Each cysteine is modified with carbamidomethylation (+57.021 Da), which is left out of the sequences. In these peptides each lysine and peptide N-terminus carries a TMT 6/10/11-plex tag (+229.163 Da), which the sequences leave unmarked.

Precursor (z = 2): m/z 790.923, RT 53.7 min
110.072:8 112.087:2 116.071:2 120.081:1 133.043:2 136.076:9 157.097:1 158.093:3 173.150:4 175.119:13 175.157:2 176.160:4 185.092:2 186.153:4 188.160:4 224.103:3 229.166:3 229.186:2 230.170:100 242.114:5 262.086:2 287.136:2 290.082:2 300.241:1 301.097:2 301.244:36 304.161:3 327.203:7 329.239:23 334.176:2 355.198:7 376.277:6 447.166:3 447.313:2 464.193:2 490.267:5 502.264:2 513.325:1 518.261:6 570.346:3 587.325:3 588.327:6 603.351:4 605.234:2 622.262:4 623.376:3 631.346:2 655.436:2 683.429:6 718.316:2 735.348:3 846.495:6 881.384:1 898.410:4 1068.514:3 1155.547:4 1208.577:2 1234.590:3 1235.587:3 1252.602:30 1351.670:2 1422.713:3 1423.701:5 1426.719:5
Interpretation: VPSGLYLGTCER (confidence 99%)
PTMs: only the fixed ones; Chemical formula: C66[13C]4H114N17[15N]O21S; Calculated monoisotopic mass: 1579.8231 Da; Intensity explained: 77%; Cleavages seen: 10 of 11; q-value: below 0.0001; Measured neutral mass: 1579.831 Da
Peak assignments: 112.09 Imm-R-NH3; 133.04 Imm-C(cam); 136.08 Imm-Y; 157.10 internal-PS-CO; 158.09 y1-NH3; 175.12 y1; 185.09 internal-PS; 224.10 internal-PSG-H2O; 230.17 whole tag; 242.11 internal-PSG; 262.09 internal-TC; 287.14 y2-NH3; 290.08 internal-CE; 301.24 a1; 304.16 y2; 329.24 b1; 334.18 internal-GLY; 355.20 internal-PSGL; 447.17 y3-NH3; 464.19 y3; 513.33 b3; 518.26 internal-PSGLY; 570.35 b4; 605.23 y5-NH3; 622.26 y5; 631.35 internal-PSGLYL; 655.44 a5; 683.43 b5; 718.32 y6-NH3; 735.35 y6; 846.50 b6; 881.38 y7-NH3; 898.41 y7; 1068.51 y9; 1155.55 y10; 1234.59 y11-H2O; 1235.59 y11-H2O iso1; 1252.60 y11

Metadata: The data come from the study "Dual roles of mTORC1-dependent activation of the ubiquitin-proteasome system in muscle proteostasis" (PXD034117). Taxon: Mus musculus. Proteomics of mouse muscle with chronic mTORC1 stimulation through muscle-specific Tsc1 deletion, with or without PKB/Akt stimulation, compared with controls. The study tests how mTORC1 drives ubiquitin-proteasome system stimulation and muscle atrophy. Sample conditions: material: skeletal muscle. Protein digestion was performed with trypsin. Instrument for these spectra: Q Exactive HF.